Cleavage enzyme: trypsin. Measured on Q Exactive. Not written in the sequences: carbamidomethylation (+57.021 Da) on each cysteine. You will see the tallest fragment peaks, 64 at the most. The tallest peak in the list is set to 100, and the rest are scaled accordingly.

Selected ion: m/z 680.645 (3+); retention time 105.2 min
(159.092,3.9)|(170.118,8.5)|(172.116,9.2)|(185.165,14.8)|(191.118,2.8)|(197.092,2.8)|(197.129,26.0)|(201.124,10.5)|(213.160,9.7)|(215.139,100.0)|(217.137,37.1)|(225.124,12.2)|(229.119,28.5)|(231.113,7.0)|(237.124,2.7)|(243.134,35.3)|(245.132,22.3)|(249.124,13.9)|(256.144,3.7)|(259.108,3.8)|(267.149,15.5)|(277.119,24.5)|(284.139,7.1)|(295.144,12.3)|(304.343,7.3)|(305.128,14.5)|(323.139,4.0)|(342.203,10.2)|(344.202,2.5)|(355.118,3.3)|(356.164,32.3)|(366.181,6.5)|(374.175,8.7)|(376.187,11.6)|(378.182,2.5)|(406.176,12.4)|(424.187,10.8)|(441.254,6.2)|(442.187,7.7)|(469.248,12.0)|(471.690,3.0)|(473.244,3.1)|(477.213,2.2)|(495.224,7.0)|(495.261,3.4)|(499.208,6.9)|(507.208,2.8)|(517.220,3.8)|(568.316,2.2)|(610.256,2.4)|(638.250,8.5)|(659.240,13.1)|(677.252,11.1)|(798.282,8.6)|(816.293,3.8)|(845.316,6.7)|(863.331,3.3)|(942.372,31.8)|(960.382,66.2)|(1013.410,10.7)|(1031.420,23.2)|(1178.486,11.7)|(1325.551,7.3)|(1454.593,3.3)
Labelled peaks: y4 at 517.220; y5 +C at 677.252; y6 +W at 863.331; y7 +P at 960.382; y8 +A at 1031.420; y9 +F at 1178.486; y10 +F at 1325.551; y11 +E at 1454.593; b2 +EI at 243.134; b3 +M at 374.175; y3-18 at 442.187; y4-18 at 499.208; b2-18 at 225.124; b3-18 at 356.164; b4-18 at 469.248; b5-18 at 568.316; a2 at 215.139; int LV-28 at 185.165; int VE-28 at 201.124; int LV at 213.160; int IM-28 at 217.137; int VE at 229.119; int IM at 245.132; int EF-28 at 249.124; int PW-28 at 256.144; int EF-18 at 259.108; int FF-28 at 267.149; int EF at 277.119; int PW at 284.139; int FF at 295.144; int LVE at 342.203; int MLV at 344.202; int FFA at 366.181; int VEF at 376.187; int EFF-18 at 406.176; int EFF at 424.187; int MLVE at 473.244; int EFFA at 495.224; imm W at 159.092
Assignment: EIMLVEFFAPWCGH[Oxidation]CK
Reliability: 0.65